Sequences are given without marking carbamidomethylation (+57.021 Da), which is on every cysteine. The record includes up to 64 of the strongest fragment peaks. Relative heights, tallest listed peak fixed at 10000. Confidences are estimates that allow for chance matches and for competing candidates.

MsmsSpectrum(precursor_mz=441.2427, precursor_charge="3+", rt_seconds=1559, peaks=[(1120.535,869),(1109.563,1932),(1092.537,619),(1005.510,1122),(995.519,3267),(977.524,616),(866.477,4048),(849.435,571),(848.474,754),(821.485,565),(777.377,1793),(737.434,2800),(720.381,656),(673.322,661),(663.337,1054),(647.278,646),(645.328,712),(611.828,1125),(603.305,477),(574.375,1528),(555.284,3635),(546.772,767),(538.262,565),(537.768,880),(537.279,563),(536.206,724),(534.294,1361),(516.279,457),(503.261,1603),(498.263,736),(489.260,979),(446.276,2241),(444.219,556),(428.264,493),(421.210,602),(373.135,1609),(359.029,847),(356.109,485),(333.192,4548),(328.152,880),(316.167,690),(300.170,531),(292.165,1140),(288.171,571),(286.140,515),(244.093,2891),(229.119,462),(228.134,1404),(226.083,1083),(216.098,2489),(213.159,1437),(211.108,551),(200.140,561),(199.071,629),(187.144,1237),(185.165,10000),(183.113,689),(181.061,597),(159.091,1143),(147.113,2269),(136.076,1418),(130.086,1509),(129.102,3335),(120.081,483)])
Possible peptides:
  VINEEYKIWK	0.99
Molecular formula: C63H96N14O17
Theoretical neutral mass: 1320.7078 Da
Precursor error: -1.1 ppm
Residues whose order the peaks leave open: none
Peak annotations:
147.113 y1
333.192 y2
446.276 y3
574.375 y4
737.434 y5
866.477 y6
995.519 y7
498.263 y7++
1109.563 y8
555.284 y8++
611.828 y9++
213.159 b2
129.102 y1-H2O
130.086 y1-NH3
316.167 y2-NH3
428.264 y3-H2O
848.474 y6-H2O
489.260 y7-H2O++
1092.537 y8-NH3
546.772 y8-NH3++
185.165 a2
200.140 int. IN-CO
216.098 int. NE-CO
226.083 int. NE-H2O
228.134 int. IN
244.093 int. NE
292.165 int. YK
300.170 int. IW
373.135 int. NEE
421.210 int. EYK
534.294 int. EYKI
136.076 imm Y
159.091 imm W

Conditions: Sample source (organism): Homo sapiens. The sample: strain: HEK293T; material: cell lysate immunoprecipitate; genotype: Flag-DCLK1 overexpression; extract: co-immunoprecipitation. The proteins had been digested by trypsin. The mass spectrometer used was Q Exactive Plus, with HCD as the fragmentation method.